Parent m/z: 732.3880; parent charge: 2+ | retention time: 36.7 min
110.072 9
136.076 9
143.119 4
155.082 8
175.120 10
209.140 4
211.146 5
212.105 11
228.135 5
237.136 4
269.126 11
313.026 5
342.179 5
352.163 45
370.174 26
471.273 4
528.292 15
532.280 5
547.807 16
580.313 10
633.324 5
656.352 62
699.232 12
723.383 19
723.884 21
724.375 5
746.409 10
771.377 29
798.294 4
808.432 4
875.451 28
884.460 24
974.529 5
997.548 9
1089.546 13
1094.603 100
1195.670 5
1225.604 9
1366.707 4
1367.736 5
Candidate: PGGGTPLLN(deam)GAGPGAAR
Match confidence: 0.99
Calculated monoisotopic mass: 1462.7528 Da
Cleavages seen: 12 of 16
From protein: H(+)/Cl(-) exchange transporter 7 (CLCN7, P51798)
Protein's organism: Homo sapiens
Observed mass: 1462.761 Da
Stretches of unproven order: G10-A11, P13-A16
Peak labels:
| m/z | ion |
|---|---|
| 175.120 | y1 |
| 471.273 | y5 |
| 528.292 | y6 |
| 656.352 | y8 |
| 771.377 | y9 |
| 884.460 | y10 |
| 997.548 | y11 |
| 1094.603 | y12 |
| 547.807 | y12(2+) |
| 1366.707 | y16 |
| 155.082 | b2 |
| 212.105 | b3 |
| 269.126 | b4 |
| 370.174 | b5 |
| 580.313 | b7 |
| 808.432 | b9 |
| 352.163 | b5-H2O |
| 342.179 | a5 |
| 723.383 | precursor-H2O(2+) |
| 723.884 | precursor-NH3(2+) |
| 211.146 | int PL |

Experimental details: Sample: Homo sapiens. Enzyme used for proteolysis: trypsin. Tandem mass spectra were obtained by HCD.